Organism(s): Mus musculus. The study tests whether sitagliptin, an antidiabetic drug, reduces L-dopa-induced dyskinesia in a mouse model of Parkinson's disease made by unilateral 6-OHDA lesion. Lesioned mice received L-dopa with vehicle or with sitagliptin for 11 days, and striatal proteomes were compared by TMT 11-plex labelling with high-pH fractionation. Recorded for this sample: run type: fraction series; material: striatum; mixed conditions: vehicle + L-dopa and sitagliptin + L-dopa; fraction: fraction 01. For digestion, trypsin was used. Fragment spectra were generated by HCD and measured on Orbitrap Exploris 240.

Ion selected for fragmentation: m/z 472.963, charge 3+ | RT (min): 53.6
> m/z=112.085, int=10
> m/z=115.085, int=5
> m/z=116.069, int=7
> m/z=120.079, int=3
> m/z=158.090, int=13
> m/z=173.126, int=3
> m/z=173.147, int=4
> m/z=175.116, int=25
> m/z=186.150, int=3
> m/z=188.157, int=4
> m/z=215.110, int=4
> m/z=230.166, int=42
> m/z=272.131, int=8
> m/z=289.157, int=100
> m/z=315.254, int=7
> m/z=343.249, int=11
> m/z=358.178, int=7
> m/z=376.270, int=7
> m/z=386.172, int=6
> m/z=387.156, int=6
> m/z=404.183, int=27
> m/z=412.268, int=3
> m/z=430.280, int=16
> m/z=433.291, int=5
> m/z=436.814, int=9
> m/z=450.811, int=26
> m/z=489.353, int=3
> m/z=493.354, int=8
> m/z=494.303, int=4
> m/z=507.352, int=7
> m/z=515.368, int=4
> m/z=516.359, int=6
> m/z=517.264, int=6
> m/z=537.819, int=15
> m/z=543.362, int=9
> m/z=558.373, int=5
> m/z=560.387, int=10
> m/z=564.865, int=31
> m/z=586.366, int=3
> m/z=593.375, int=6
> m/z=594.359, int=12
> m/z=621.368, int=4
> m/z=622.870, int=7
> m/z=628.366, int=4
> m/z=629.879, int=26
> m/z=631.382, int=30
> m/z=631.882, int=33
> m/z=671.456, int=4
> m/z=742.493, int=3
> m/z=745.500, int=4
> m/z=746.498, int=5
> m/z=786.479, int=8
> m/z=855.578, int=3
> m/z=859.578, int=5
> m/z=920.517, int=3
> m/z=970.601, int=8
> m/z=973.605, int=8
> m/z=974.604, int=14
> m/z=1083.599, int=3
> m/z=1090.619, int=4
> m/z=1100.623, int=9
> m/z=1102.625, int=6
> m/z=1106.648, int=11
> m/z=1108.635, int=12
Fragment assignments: 175.116 = y1; 289.157 = y3; 404.183 = y4; 517.264 = y5; 494.303 = y7++; 537.819 = y8++; 343.249 = b1; 430.280 = b2; 543.362 = b3; 450.811 = b4++; 507.352 = b5++; 564.865 = b6++; 593.375 = b7++; 158.090 = y1-NH3; 215.110 = y2-NH3; 272.131 = y3-NH3; 386.172 = y4-H2O; 387.156 = y4-NH3; 412.268 = b2-H2O; 315.254 = a1; 515.368 = a3; 558.373 = int(SLK[TMT6plex]); 586.366 = int(K[TMT6plex]LN[Deamidated]); 671.456 = int(SLK[TMT6plex]L); 112.085 = R-NH3 immonium; 230.166 = tag ion
Proposed peptide: [TMT6plex]-LSLK[TMT6plex]LN[Deamidated]GGR (99%)
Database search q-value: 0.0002; Order taken from the database: none